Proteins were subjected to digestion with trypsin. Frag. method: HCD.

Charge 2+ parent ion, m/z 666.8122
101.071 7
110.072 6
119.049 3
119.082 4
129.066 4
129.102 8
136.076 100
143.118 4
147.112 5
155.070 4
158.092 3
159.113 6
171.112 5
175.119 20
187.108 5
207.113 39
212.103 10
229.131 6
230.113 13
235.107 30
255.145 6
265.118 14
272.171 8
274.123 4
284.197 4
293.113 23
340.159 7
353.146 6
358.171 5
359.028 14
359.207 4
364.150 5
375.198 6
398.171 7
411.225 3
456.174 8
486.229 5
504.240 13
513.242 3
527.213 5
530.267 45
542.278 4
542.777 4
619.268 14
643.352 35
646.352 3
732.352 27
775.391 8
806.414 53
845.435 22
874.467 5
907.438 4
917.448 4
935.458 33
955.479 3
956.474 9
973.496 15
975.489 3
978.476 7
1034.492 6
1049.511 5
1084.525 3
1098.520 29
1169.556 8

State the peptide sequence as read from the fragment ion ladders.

Precursor (2+) at m/z 666.8122: neutral mass 1331.610 Da.

Reading the y ions from the C-terminus, with water plus a proton (19.018) as the start:
y1 175.119: +156.101 = R
y2 272.171: +97.052 = P
y3 359.207: +87.036 = S
y5 530.267: +171.060 = a gap that fits G + N (order open)
y6 643.352: +113.085 = L/I
y7 806.414: +163.062 = Y
y8 935.458: +129.044 = E
y9 1098.520: +163.062 = Y
y10 1169.556: +71.036 = A
Subtracting the last y ion from MH+: 163.06 = Y

Series: b; read from: N-terminus; start: a proton (1.007):
b2 235.107: +234.100 = a gap that fits A + Y, or F + S, or H + P (order open)
b3 398.171: +163.064 = Y
b4 527.213: +129.042 = E

From these steps alone: YAYEYL<171.060>SPR. Read L as L or I.

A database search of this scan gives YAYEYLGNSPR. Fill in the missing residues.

171.060 Da is GN, whose residues add up to 171.064.
The whole peptide comes to 1331.615 Da, against 1331.610 measured.

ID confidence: 99%
Interpreted peaks:
ion	m/z
Imm-Y	136.076
internal LG-CO	143.118
y1-NH3	158.092
internal LG	171.112
y1	175.119
a2	207.113
b2	235.107
y2-NH3	255.145
internal YE-CO	265.118
y2	272.171
internal YE	293.113
y3	359.207
internal AYE	364.150
b3	398.171
internal YEY	456.174
y5-NH3	513.242
b4	527.213
y5	530.267
y6	643.352
y7	806.414
y8-H2O	917.448
y8	935.458
y9	1098.520
y10	1169.556